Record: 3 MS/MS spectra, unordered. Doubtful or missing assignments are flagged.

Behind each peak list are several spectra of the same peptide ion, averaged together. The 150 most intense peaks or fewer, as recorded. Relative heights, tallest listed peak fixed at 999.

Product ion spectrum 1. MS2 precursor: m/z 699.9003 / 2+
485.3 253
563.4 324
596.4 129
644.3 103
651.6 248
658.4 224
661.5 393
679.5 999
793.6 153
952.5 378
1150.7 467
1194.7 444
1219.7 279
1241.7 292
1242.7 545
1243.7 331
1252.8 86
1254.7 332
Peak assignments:
1150.7	b11-NH3 or y12-NH3
952.5	b9-NH3
485.3	b9++
ID: (+144.10)-SLGGSRPGLPTGR [60%]

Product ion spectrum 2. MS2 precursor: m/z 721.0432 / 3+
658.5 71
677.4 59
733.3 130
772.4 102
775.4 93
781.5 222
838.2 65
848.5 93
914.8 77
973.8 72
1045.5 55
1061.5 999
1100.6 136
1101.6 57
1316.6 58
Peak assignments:
1061.5	b8
1100.6	y10
733.3	b5
1101.6	y10 M+1
ID: (+144.10)-VC(+57.02)SELNVDGLRGDIVTNR [60%]

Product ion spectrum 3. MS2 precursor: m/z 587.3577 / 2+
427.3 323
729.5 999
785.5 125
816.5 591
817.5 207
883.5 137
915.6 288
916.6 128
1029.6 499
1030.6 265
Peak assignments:
729.5	y5
816.5	y6
427.3	b3-H2O
915.6	y7
817.5	y6 M+1
883.5	b7
916.6	y7 M+1
ID: (+144.10)-NVSPIEVK(+144.10) [99%]
PTMs: an iTRAQ 4-plex tag on the N-terminus and an iTRAQ 4-plex tag on K8
Theoretical neutral mass: 1172.7009 Da
Cleavages seen: 4 of 7

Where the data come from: This sample is of Arabidopsis thaliana origin. Fragmentation by CID. MS2 resolution: low (0.5 m/z tolerance).